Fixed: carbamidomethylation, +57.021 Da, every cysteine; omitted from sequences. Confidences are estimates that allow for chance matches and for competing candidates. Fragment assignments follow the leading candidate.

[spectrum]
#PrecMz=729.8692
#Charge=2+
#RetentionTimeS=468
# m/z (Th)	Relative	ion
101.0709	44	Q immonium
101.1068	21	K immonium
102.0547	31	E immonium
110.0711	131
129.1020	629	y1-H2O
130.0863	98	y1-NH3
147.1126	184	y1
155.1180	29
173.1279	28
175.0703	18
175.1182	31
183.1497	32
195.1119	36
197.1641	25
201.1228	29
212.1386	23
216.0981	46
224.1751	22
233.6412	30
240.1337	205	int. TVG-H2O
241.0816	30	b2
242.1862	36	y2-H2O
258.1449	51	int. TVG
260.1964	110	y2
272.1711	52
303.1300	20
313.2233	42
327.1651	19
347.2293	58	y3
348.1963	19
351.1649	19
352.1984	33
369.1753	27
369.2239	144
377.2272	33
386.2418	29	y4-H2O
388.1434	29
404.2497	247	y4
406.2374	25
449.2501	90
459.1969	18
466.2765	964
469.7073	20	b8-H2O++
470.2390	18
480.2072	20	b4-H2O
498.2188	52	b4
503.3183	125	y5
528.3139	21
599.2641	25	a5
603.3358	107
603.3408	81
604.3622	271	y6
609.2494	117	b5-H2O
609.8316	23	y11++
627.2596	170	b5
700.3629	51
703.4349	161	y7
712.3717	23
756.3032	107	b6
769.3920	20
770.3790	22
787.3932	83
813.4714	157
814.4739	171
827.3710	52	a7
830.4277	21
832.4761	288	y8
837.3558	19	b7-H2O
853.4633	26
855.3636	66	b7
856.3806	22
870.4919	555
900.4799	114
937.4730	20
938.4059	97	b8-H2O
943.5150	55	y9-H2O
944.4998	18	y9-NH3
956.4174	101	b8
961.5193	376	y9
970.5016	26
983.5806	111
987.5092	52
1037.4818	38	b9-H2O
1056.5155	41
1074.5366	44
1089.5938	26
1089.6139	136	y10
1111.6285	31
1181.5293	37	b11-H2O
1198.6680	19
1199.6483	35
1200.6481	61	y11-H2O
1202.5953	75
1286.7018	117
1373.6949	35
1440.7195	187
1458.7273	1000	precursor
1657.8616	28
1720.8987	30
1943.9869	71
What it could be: {"[-17.0265]-QEEKEEVTVGSLK": "99%"}
Chemical formula: C62H103N15O25
Precursor mass error: -0.8 ppm
Explained intensity: 54%
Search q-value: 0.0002
Observed mass: 1457.724 Da
Residues whose order the peaks leave open: Q1-E2

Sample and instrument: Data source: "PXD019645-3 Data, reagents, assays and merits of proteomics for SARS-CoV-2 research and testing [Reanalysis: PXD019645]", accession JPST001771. Sample conditions: material: cells. The protein sample was treated with trypsin for digestion. Note that the instrument was Orbitrap Fusion Lumos.